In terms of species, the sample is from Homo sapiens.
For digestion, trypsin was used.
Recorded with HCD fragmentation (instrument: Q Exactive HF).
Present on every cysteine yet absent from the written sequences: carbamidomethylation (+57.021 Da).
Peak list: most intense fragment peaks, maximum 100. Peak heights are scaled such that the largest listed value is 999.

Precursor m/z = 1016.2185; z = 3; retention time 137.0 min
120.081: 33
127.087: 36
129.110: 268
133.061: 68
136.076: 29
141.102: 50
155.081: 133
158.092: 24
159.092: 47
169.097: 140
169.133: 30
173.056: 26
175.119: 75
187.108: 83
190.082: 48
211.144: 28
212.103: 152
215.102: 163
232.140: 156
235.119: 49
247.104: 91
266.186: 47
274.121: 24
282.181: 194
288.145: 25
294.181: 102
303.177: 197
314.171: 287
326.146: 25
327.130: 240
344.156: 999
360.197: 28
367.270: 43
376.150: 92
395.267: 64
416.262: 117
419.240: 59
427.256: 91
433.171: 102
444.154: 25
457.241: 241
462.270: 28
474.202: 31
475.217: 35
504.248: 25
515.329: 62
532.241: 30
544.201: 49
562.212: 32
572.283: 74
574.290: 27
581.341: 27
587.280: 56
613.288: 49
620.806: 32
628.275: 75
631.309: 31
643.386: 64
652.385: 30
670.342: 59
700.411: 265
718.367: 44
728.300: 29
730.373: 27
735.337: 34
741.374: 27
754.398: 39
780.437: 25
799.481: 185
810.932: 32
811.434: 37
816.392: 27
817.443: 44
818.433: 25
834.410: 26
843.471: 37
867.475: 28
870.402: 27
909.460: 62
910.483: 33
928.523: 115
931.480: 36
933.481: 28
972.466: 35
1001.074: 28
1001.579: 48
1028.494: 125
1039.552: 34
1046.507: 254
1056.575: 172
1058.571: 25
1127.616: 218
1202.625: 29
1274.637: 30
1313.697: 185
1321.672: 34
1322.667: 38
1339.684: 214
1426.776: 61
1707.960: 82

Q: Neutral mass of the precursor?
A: 3045.634 Da, the result of (m/z minus 1.00728) times 3.

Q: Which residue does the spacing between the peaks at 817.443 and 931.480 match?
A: The residue mass of asparagine (N) is 114.043, which matches the gap of 114.037.

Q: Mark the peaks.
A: y1 +R (175.119), y2 +G (232.140), y3 +A (303.177), y4 +L (416.262), y5 +V (515.329), y6 +Q (643.386), y7 +G (700.411), y8 +V (799.481), y9 +E (928.523), y10 +Q (1056.575), y11 +A (1127.616), y12 +W (1313.697), y13 +L (1426.776), y16 +PAL (1707.960), y19^2+ +PPV (1001.074), y20^2+ +D (1058.571), b2 +HP (235.119), b4 +AL (419.240), b7 +PAM (718.367), b8 +V (817.443), b9 +N (931.480), b10 +D (1046.507), b11^2+ +P (572.283), b12^2+ +P (620.806), b13 +V (1339.684), b13^2+ (670.342), b15^2+ +PA (754.398), b16^2+ +L (810.932), b17^2+ +L (867.475), b23^2+ (1202.625), y1-NH3 (158.092), y10-NH3 (1039.552), b3-H2O (288.145), b9-H2O^2+ (457.241), b10-H2O (1028.494), b13-H2O (1321.672), b13-NH3 (1322.667), int. PA-CO (141.102), int. PA (169.097), int. LP (211.144), int. PAL (282.181), int. PPV (294.181), int. NDP (327.130), int. PALL (395.267), int. PPVPA (462.270), int. PALLW (581.341), int. PAMVND (628.275), int. PALLWA (652.385), imm. W (159.092), b16^2+ isotope (811.434), y19^2+ isotope (1001.579)

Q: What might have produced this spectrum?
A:
#1 HPALPAMVNDPPVPALLWAQEVGQVLAGR [99%]

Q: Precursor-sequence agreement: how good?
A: The error is +3.8 ppm relative to the theoretical m/z of 1016.2147.

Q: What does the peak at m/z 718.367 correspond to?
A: m/z 718.367 is due to b7, that is, the first 7 residues (HPALPAM), charge 1+.